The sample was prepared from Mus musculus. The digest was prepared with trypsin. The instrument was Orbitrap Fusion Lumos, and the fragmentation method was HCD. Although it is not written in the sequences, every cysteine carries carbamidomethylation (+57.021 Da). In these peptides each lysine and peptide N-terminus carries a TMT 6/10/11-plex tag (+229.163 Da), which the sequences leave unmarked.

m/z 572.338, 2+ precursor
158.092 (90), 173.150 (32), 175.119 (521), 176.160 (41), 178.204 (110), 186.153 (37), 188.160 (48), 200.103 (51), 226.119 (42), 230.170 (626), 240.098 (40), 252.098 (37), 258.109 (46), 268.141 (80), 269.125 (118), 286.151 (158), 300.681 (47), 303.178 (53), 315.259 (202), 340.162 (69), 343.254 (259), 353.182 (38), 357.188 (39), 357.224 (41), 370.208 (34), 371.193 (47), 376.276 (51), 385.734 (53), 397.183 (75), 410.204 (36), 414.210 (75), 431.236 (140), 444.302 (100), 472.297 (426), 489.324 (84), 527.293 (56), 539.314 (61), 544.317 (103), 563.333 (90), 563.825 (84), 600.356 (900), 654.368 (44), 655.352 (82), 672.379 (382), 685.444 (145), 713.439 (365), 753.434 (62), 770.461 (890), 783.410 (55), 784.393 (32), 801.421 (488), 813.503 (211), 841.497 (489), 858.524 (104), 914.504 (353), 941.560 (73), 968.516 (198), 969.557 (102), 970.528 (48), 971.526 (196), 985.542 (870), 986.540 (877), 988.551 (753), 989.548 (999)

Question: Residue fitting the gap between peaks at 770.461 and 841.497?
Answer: Subtraction gives 71.036, which matches the residue mass of alanine (A) (71.037).

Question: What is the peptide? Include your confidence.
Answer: LEQLGAQR
Estimated confidence: near certain, 99%

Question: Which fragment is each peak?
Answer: 175.119 (y1+), 303.178 (y2+), 431.236 (y4+), 544.317 (y5+), 672.379 (y6+), 801.421 (y7+), 343.254 (b1+), 472.297 (b2+), 600.356 (b3+), 713.439 (b4+), 770.461 (b5+), 841.497 (b6+), 969.557 (b7+), 158.092 (y1-NH3+), 286.151 (y2-NH3+), 357.188 (y3-NH3+), 414.210 (y4-NH3+), 527.293 (y5-NH3+), 655.352 (y6-NH3+), 783.410 (y7-H2O+), 784.393 (y7-NH3+), 753.434 (b5-NH3+), 315.259 (a1+), 444.302 (a2+), 685.444 (a4+), 813.503 (a6+), 941.560 (a7+), 563.333 (p-H2O++), 563.825 (p-NH3++), 200.103 (int. AQ), 240.098 (int. EQ-H2O), 258.109 (int. EQ), 353.182 (int. EQL-H2O), 370.208 (int. QLGA), 371.193 (int. EQL), 230.170 (intact tag)

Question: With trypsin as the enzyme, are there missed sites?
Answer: No site was missed.

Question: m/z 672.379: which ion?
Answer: m/z 672.379 is assigned as y6+, that is, the last 6 residues (QLGAQR), charge 1+.